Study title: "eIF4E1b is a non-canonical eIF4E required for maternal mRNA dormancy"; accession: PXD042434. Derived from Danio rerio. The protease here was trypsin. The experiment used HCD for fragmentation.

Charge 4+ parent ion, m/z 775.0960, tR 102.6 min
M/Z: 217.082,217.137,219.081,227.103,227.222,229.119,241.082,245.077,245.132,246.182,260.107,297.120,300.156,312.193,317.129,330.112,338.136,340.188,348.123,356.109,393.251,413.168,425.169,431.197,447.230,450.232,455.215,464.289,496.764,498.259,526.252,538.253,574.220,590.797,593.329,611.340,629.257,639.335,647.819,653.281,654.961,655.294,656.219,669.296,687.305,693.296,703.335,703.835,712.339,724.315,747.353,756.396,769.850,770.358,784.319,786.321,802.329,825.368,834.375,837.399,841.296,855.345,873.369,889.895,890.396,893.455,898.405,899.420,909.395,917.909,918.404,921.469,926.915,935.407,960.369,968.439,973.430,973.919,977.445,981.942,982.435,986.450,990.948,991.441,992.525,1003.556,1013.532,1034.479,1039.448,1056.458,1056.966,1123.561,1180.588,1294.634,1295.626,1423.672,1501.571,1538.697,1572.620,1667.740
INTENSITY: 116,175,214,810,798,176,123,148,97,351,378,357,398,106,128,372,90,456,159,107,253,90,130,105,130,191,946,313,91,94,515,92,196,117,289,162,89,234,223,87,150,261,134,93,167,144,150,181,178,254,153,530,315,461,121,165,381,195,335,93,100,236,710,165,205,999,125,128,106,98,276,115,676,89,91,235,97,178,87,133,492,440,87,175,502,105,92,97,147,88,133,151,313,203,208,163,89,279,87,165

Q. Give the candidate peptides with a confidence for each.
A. MSEPEIDALMQGQEDENGMVHYEAFVK
Confidence in the match: 99%

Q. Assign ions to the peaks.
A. 217.082 [internal-SE]; 217.137 [internal-LM-CO]; 219.081 [b2]; 227.103 [internal-EP]; 229.119 [internal-ID]; 245.077 [internal-ED]; 245.132 [internal-LM]; 246.182 [y2]; 260.107 [internal-MQ]; 300.156 [internal-IDA]; 317.129 [internal-MQG]; 330.112 [b3-H2O]; 340.188 [internal-PEI]; 348.123 [b3]; 393.251 [y3]; 431.197 [internal-DALM]; 447.230 [y7++]; 455.215 [internal-PEID]; 464.289 [y4]; 496.764 [y8++]; 526.252 [internal-PEIDA]; 574.220 [b5]; 590.797 [y10++]; 593.329 [y5]; 639.335 [internal-PEIDAL]; 647.819 [y11++]; 669.296 [b6-H2O]; 687.305 [b6]; 703.335 [y12-H2O++]; 703.835 [y12-H2O++ M+1]; 712.339 [y12++]; 756.396 [y6]; 769.850 [y13++]; 770.358 [y13++ M+1]; 784.319 [b7-H2O]; 802.329 [b7]; 825.368 [y14-H2O++]; 834.375 [y14++]; 873.369 [b8]; 889.895 [y15-NH3++]; 890.396 [y15-NH3++ M+1]; 893.455 [y7]; 898.405 [y15++]; 917.909 [y16-H2O++]; 918.404 [y16-NH3++]; 926.915 [y16++]; 968.439 [b9-H2O]; 981.942 [y17-H2O++]; 982.435 [y17-NH3++]; 986.450 [b9]; 990.948 [y17++]; 992.525 [y8]; 1056.458 [y18++]; 1056.966 [y18++ M+1]; 1123.561 [y9]; 1180.588 [y10]; 1294.634 [y11]; 1295.626 [y11 M+1]; 1423.672 [y12]; 1538.697 [y13]; 1667.740 [y14]

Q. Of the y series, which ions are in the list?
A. y2, y3, y4, y5, y6, y7, y8, y9, y10, y11, y12, y13, y14, y15, y16, y17 and y18.